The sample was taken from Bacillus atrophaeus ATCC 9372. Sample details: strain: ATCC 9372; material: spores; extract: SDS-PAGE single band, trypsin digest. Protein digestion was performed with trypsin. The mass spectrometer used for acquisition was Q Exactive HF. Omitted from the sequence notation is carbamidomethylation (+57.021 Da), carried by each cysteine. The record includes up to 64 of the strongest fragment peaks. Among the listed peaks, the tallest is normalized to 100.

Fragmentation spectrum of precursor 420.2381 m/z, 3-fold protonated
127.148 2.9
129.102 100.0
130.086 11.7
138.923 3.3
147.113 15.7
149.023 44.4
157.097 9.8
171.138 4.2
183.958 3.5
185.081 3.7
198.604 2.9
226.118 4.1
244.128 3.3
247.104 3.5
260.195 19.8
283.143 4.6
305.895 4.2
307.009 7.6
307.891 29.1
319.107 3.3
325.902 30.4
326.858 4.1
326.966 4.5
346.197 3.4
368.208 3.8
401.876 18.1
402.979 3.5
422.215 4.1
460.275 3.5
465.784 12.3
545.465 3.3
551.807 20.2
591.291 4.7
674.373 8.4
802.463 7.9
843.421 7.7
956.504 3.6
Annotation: 147.113 = y_1 +K; 260.195 = y_2 +I; 460.275 = y_4 +AE; 674.373 = y_6 +DV; 802.463 = y_7 +K; 465.784 = y_8^2 +K; 551.807 = y_10^2 +GD; 368.208 = y_10^3; 157.097 = b_2 +GV; 130.086 = y_1-17; 129.102 = a_2; 244.128 = internal-DK
Peptide: GVGDKKDVAEIK
Match confidence: near certain, 99%
Also possible: none
Mods: none
Calculated mass: 1257.6929 Da
Precursor error: -0.3 ppm
Share of listed intensity explained: 51%
Protein's organism: Bacillus atrophaeus
Neutral mass: 1257.692 Da
Order taken from the database: G1-V2, G3-D4, D7-V8, A9-E10